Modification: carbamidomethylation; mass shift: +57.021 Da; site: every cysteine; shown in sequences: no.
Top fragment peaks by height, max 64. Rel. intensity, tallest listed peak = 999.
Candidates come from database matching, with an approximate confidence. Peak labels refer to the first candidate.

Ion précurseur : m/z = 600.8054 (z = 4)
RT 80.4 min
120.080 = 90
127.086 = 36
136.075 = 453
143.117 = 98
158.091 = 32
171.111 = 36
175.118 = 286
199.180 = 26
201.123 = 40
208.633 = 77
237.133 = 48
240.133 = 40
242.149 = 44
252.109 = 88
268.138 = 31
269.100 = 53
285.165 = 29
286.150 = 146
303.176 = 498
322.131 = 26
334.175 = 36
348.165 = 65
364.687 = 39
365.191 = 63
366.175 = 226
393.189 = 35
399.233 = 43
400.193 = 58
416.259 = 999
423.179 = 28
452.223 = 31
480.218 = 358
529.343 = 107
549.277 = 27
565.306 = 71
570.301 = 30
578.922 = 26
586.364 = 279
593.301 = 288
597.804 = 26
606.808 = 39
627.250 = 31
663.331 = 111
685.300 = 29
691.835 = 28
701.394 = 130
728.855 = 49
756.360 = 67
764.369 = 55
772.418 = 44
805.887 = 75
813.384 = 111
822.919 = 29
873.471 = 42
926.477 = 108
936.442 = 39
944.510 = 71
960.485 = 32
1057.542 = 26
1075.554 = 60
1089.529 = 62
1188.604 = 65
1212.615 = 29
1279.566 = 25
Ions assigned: imm Y = 136.075, internal-GL-CO = 143.117, y1-NH3 = 158.091, internal-GL = 171.111, y1 = 175.118, a2 = 201.123, y3++ = 208.633, internal-VH = 237.133, internal-IQ = 242.149, internal-HN = 252.109, y2-H2O = 285.165, y2-NH3 = 286.150, y2 = 303.176, internal-IYG = 334.175, b3-H2O = 348.165, internal-IHN = 365.191, b3 = 366.175, y3-NH3 = 399.233, y3 = 416.259, a4 = 452.223, b4 = 480.218, y4 = 529.343, a5 = 565.306, y5 = 586.364, b5 = 593.301, y11-H2O++ = 597.804, y11++ = 606.808, b11++ = 663.331, y6 = 701.394, b12++ = 728.855, b6 = 756.360, b13++ = 764.369, y7 = 772.418, b14-H2O++ = 805.887, b7 = 813.384, y15++ = 822.919, y8 = 873.471, b8 = 926.477, b17++ = 936.442, y9 = 944.510, y10-H2O = 1057.542, y10 = 1075.554, b9 = 1089.529, b10 = 1188.604, y11 = 1212.615
Top candidate: DIHNIYGLYVHMATADGLIQR
Confidence: firm
Could also be: none close
PTMs: none; Calculated monoisotopic mass: 2399.2056 Da; Cleavages seen: 18 of 20; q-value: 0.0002; Protein match: Neutral alpha-glucosidase AB (Ganab, Q8BHN3); Neutral mass: 2399.192 Da

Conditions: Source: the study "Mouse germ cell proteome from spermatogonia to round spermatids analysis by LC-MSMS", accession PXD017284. Derived from Mus musculus. Sample conditions: material: male germ cells; fraction: fraction 4. The digestion used trypsin. Instrument: Q Exactive HF; fragmentation: HCD.